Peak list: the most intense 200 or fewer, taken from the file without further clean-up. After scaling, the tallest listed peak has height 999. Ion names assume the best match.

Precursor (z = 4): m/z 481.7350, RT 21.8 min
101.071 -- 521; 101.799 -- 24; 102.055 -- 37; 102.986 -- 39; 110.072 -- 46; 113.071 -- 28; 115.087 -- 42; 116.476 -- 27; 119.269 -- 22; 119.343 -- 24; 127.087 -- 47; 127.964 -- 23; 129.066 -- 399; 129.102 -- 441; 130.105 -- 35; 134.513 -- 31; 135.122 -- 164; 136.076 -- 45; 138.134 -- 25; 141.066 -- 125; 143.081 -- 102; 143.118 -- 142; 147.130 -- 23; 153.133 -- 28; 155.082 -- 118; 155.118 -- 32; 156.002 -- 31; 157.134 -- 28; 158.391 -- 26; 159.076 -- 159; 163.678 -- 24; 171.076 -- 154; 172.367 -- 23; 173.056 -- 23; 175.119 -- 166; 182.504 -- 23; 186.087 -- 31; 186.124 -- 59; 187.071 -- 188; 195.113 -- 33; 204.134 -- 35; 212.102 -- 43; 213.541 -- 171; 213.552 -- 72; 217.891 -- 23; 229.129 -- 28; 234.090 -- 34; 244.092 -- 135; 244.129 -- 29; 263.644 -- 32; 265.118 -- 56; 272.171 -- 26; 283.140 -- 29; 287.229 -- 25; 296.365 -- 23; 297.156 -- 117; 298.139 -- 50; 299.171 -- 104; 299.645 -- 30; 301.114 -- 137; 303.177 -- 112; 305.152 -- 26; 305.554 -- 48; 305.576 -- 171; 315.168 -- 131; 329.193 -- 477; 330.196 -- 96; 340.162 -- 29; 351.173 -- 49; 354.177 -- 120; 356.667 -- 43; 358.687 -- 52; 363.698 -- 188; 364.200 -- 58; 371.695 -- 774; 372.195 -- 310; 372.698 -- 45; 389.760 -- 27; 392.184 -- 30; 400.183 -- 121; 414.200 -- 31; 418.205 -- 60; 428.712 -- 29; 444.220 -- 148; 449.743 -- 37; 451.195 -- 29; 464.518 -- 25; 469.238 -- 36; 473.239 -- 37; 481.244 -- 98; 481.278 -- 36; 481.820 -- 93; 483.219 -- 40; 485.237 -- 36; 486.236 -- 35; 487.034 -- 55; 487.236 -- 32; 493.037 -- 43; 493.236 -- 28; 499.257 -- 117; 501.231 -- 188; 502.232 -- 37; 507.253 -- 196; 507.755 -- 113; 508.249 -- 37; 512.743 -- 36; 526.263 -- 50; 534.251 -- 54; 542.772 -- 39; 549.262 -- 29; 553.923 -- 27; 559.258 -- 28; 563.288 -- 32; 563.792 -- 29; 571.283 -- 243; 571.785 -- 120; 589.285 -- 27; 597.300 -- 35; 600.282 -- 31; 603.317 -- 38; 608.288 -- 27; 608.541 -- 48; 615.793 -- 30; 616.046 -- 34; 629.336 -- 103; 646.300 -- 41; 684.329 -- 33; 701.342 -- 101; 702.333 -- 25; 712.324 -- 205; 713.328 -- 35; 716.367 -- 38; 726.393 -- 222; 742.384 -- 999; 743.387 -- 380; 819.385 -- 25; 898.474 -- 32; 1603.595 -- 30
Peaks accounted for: y1 +R (175.119), y2 +P (272.171), y3 +G (329.193), y4 +D (444.220), y6 +GK (629.336), y7 +P(ox) (742.384), y7++ (371.695), y9 +GV (898.474), y9++ (449.743), y10++ +D (507.253), y11++ +A (542.772), y12++ +G (571.283), b2 +GE (187.071), b3 +K (315.168), b5 +GE (501.231), b6++ +P (299.645), b8 +GG (712.324), b8++ (356.667), b9++ +A (392.184), b3-H2O (297.156), b3-NH3 (298.139), b4-H2O (354.177), a2 (159.076), a5 (473.239), a8 (684.329), int(GA-CO) (101.071), int(PG-CO) (127.087), int(GA) (129.066), int(P(ox)G-CO) (143.081), int(PG) (155.082), int(P(ox)G) (171.076), int(DG) (173.056), int(GGA) (186.087), int(KG) (186.124), int(PGG) (212.102), int(GAD) (244.092), int(KD) (244.129), int(PGGA) (283.140), int(P(ox)GK) (299.171), int(GADG) (301.114), int(PGGAG) (340.162), int(P(ox)GKD) (414.200), E immonium (102.055), y3 M+1 (330.196), y7++ M+1 (372.195), y7++ M+2 (372.698), b5 M+1 (502.232), y10++ M+1 (507.755), y12++ M+1 (571.785), b8 M+1 (713.328), y7 M+1 (743.387)
Assignment: GEKGEPGGAGADGVP(ox)GKDGPR [more likely than not, 75%]; anything else [less likely, 25%]

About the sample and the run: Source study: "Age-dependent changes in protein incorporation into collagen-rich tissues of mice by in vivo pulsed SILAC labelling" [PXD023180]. This one is from Mus musculus. Sample conditions: treatment: pulsed SILAC heavy lysine diet. Protease used: trypsin. Tandem mass spectra were obtained by HCD.